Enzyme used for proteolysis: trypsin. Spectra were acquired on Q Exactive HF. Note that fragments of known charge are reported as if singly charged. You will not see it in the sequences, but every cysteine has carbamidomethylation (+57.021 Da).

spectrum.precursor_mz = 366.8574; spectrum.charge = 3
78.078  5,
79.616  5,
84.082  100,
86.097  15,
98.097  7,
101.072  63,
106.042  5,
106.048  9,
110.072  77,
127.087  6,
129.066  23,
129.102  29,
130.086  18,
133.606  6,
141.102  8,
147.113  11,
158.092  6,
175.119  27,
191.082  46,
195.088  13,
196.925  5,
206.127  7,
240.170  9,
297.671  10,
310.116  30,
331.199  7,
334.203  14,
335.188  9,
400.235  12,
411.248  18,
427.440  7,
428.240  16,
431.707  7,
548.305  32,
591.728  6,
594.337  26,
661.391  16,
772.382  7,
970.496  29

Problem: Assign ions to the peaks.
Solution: {"y1 +R": 175.119, "y3 +HV": 411.248, "y3++": 206.127, "y4 +H": 548.305, "y5 +L": 661.391, "y5++": 331.199, "y7++ +GH": 428.240, "y8 +D": 970.496, "b2 +GA": 129.066, "y1-NH3": 158.092, "a2": 101.072, "int. GH": 195.088, "int. DGH": 310.116, "Imm-L/I": 86.097, "Imm-H": 110.072}

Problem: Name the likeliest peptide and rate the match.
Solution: GADGHLHHVR (0.99)

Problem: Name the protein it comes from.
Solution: PLL-like beta propeller domain-containing protein (SRIMR7_18070, A0ABY3Z274), residues 89 to 98.

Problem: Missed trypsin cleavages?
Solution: None present.